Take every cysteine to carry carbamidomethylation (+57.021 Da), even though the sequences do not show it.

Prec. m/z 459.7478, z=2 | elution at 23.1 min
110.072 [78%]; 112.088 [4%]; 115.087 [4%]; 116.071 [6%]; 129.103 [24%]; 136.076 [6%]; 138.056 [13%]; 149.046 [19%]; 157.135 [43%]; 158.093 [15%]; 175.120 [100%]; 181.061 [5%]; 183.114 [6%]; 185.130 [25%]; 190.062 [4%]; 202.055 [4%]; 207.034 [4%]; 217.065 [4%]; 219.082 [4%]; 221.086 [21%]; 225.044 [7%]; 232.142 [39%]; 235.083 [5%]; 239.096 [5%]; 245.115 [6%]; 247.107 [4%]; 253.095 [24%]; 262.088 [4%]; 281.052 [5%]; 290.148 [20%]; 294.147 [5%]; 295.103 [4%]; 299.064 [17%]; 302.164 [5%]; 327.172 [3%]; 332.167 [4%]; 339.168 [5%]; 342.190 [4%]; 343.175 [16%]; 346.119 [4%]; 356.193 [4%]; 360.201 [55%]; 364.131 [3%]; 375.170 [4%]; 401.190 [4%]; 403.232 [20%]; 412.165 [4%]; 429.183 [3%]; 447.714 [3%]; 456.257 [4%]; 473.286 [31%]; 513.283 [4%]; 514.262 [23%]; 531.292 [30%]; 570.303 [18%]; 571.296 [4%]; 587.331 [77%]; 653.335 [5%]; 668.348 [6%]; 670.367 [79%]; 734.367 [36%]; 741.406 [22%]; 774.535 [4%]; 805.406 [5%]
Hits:
  LAM(ox)NLQGR 0.99
Modified residues: oxidation on M3
Formula: C37H67N13O12S
Precursor mass error: +6.3 ppm
Bonds covered: 7 of 7
Species: Homo sapiens
Stretches of unproven order: none
Peaks accounted for: immonium R-NH3 = 112.088, a2 = 157.135, y1-NH3 = 158.093, y1 = 175.120, b2 = 185.130, int AM(ox) = 219.082, y2 = 232.142, int M(ox)N = 262.088, b3 = 332.167, y3-H2O = 342.190, y3-NH3 = 343.175, int NLQ = 356.193, y3 = 360.201, int M(ox)NL = 375.170, b4-NH3 = 429.183, y4-NH3 = 456.257, y4 = 473.286, y5-NH3 = 570.303, y5 = 587.331, y6-CH4SO = 670.367, y6 = 734.367, y7-CH4SO = 741.406, y7 = 805.406

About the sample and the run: Source species: Homo sapiens. Fragmentation by HCD.